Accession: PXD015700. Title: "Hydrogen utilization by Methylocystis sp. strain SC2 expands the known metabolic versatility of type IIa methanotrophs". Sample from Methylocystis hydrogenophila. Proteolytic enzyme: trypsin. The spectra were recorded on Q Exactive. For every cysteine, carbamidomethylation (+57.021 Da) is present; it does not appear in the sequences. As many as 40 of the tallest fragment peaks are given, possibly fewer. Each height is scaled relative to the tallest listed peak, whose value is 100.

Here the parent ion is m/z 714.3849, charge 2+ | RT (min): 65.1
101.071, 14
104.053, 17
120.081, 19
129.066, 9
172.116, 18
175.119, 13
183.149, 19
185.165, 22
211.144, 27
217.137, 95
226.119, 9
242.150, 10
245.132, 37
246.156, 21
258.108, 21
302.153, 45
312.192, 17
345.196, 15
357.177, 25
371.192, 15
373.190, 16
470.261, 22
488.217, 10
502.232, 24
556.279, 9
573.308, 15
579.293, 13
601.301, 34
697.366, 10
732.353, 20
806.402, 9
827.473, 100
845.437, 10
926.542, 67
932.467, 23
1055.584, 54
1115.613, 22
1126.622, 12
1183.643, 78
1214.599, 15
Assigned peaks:
- Imm-Q, 101.071
- Imm-M, 104.053
- int. GA, 129.066
- y1, 175.119
- int. IP-CO, 183.149
- int. IP, 211.144
- a2, 217.137
- int. LGA, 242.150
- b2, 245.132
- y2, 246.156
- int. GAE, 258.108
- b3, 302.153
- a4, 345.196
- int. GAEV, 357.177
- int. LGAE, 371.192
- b4, 373.190
- b5, 502.232
- a6, 573.308
- b6, 601.301
- y7-NH3, 697.366
- y8, 827.473
- y9, 926.542
- y10, 1055.584
- y11, 1126.622
- y12, 1183.643
Call: MLGAEVIPVQSGAR (very strong, 99%)
Modifications: none | Formula: C61H106N18O19S | Theoretical neutral mass: 1426.7602 Da | Explained intensity: 77% | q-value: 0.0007 | Protein match: Tryptophan synthase beta chain (trpB, A0ABX6EHD1) | Location: 169-182 | Precursor neutral mass: 1426.755 Da